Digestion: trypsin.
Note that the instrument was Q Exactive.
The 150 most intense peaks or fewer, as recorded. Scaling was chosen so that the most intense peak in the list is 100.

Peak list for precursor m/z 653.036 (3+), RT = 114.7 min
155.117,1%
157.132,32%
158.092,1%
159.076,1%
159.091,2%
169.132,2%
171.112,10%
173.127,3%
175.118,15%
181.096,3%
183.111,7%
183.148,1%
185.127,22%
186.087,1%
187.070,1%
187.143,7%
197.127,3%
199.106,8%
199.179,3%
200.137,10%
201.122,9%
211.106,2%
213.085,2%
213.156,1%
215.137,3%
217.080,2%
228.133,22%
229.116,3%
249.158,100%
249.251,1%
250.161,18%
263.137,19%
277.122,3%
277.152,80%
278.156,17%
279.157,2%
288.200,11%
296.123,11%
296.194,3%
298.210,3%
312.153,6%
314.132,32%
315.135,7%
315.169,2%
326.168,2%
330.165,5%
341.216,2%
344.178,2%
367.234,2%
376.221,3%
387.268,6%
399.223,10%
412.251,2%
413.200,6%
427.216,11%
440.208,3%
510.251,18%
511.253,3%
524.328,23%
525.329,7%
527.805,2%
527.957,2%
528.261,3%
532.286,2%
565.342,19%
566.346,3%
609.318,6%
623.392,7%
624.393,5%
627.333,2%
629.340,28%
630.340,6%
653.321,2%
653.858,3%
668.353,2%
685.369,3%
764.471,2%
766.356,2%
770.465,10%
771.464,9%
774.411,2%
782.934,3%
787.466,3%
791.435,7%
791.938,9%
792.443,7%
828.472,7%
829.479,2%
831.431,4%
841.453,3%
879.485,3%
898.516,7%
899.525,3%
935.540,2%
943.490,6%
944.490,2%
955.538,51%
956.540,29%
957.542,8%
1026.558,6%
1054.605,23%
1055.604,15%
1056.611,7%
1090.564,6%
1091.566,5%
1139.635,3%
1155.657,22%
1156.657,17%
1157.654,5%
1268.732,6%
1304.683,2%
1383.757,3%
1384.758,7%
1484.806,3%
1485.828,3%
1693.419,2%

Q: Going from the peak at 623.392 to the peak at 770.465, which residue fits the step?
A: Peak-to-peak difference 147.073; matches phenylalanine (F), residue mass 147.068.

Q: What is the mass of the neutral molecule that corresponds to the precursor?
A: 1956.086 Da, the result of (m/z minus 1.00728) times 3.

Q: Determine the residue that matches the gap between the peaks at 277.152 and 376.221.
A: The gap comes to 99.069. The residue that fits is valine (V), residue mass 99.068.

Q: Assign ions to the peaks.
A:
  175.118 y1
  288.200 y2
  387.268 y3
  524.328 y4
  623.392 y5
  770.465 y6
  898.516 y7
  955.538 y8
  1054.605 y9
  527.805 y9++
  1155.657 y10
  1268.732 y11
  1383.757 y12
  1484.806 y13
  791.435 y14++
  527.957 y14+++
  277.152 b2
  376.221 b3
  158.092 y1-NH3
  249.158 a2
  169.132 internal VP-CO
  171.112 internal PT-CO
  173.127 internal TV-CO
  181.096 internal PT-H2O
  183.111 internal TV-H2O
  186.087 internal GQ
  187.143 internal LT-CO
  197.127 internal VP
  199.106 internal PT
  201.122 internal TV
  213.156 internal LV
  215.137 internal LT
  217.080 internal TD
  229.116 internal DL
  296.123 internal PTD-H2O
  312.153 internal TDL-H2O
  314.132 internal PTD
  330.165 internal TDL
  413.200 internal VPTD
  427.216 internal PTDL
  528.261 internal PTDLT
  627.333 internal PTDLTV
  250.161 a2 M+1
  278.156 b2 M+1
  279.157 b2 M+2
  315.135 internal PTD M+1
  525.329 y4 M+1
  624.393 y5 M+1
  771.464 y6 M+1
  791.938 y14++ M+1
  792.443 y14++ M+2
  899.525 y7 M+1
  956.540 y8 M+1
  957.542 y8 M+2
  1055.604 y9 M+1
  1056.611 y9 M+2
  1156.657 y10 M+1
  1157.654 y10 M+2

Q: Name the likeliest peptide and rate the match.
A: YLVPTDLTVGQFVHVIR 0.99